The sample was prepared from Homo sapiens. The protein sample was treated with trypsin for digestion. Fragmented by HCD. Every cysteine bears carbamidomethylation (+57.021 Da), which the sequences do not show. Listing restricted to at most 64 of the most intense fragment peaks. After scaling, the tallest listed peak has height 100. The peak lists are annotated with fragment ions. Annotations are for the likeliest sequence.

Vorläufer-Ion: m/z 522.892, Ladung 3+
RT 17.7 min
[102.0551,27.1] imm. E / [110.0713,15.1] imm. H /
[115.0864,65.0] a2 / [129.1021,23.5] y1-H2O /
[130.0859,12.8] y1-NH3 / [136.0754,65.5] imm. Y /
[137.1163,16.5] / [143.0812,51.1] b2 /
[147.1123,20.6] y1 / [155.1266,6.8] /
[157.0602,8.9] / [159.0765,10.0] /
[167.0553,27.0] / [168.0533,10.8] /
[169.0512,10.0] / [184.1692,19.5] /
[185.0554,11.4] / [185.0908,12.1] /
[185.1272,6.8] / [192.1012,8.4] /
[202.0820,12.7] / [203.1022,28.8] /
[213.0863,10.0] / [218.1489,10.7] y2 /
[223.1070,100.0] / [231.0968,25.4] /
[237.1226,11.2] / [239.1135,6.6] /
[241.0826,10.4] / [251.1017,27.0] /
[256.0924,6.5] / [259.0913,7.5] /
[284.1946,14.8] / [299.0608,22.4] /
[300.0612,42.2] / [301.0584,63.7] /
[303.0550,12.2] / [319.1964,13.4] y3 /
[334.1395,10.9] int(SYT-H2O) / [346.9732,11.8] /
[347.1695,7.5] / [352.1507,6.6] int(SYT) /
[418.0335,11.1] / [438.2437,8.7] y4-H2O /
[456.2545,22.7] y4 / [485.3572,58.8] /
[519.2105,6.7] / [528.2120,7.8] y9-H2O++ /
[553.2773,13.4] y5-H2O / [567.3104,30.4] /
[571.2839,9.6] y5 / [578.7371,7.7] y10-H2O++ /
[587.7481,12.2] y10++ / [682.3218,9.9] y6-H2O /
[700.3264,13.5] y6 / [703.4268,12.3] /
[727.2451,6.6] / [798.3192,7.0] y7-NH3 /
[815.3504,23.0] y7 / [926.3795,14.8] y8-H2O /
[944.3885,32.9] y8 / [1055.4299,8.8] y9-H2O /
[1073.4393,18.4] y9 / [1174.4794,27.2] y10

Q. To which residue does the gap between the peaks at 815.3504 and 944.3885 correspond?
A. The gap equals 129.0381 and corresponds to glutamate (E), which has a residue mass of 129.0426.

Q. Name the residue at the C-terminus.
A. That is lysine (K).

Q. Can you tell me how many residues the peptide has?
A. The peptide has 14 residues.

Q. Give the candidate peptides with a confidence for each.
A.
#1 AASYTEEDEN(+0.98)HTAK [99%]